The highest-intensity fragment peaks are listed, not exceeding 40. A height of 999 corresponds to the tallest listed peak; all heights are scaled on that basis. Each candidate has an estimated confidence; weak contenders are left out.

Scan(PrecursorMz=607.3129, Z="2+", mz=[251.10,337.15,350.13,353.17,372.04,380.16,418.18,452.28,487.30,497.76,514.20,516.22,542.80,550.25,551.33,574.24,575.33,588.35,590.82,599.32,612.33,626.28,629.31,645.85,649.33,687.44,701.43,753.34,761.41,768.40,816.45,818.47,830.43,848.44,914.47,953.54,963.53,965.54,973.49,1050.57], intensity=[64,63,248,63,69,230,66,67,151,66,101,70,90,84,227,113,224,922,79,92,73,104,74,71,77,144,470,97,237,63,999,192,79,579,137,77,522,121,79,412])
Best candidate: YSFDITNVVR
Certainty: very high, 99%
Precursor mass error: -2.2 ppm
Explained intensity: 50%
Cleavages seen: 6 of 9
Protein: Beta-mannosidase (MANBA, O00462)
Species: Homo sapiens
Measured neutral mass: 1212.611 Da
Residues whose order the peaks leave open: N7-R10
Labelled peaks: 251.10 b2, 380.16 b3-H2O, 487.30 y4, 588.35 y5, 626.28 b5, 701.43 y6, 816.45 y7, 963.53 y8, 1050.57 y9

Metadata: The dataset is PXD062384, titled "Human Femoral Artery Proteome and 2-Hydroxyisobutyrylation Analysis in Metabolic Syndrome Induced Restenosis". The sample material stems from Homo sapiens. Tissue ground in liquid nitrogen, lysed in Triton X-100 buffer with protease inhibitors, acetone precipitated, trypsin digested, reduced and alkylated, desalted on Strata X SPE; Khib peptide enrichment for the modification analysis; timsTOF Pro LC-MS/MS. Peptides were generated by digestion with trypsin. Instrument used: timsTOF Pro. Charge deconvolution was applied to those fragments whose charge was readable.